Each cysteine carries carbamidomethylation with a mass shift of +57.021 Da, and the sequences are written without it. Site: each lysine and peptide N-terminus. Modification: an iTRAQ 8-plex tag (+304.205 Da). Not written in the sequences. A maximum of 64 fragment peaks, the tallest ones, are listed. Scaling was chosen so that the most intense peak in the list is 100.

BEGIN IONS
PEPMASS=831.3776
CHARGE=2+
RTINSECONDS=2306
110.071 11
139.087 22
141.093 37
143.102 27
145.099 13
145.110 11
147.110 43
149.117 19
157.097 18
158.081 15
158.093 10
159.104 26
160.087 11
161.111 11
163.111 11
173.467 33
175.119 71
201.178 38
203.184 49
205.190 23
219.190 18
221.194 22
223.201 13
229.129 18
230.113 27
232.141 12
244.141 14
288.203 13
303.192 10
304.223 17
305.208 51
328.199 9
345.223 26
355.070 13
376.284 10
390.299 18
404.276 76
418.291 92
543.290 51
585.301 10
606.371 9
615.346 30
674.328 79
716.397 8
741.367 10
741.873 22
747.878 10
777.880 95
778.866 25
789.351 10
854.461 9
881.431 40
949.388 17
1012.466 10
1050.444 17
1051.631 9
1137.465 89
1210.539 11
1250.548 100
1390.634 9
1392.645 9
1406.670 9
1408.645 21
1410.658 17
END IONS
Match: LSTCDM(+15.99)CEVAR
Confidence: very high, 98%
Molecular formula: C58[13C]7H112N19[15N]O24S3; Precursor mass error: -7.2 ppm; Observed mass: 1660.741 Da; Residues the ladder does not order: S2-T3, C4-D5, M6-E8, V9-A10
Peak annotations: 175.12 = y1; 345.22 = y3; 418.29 = b1; 606.37 = b3; 881.43 = b5; 158.09 = y1-NH3; 229.13 = y2-NH3; 328.20 = y3-NH3; 390.30 = a1

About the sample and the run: The sample under study is from Sus scrofa domesticus. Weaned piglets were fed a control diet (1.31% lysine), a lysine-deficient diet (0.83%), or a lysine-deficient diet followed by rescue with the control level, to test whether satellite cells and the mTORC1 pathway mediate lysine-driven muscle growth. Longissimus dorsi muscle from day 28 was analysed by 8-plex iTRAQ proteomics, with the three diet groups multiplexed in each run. The sample: run type: fraction series; strain: Duroc x Landrace x Large White crossbred; material: longissimus dorsi skeletal muscle; multiplexed diets: control (1.31% lysine), lysine deficiency (0.83% lysine), lysine rescue, pooled reference; fraction: 10. enzyme=trypsin. Spectra were acquired by HCD fragmentation; the instrument was Orbitrap Fusion.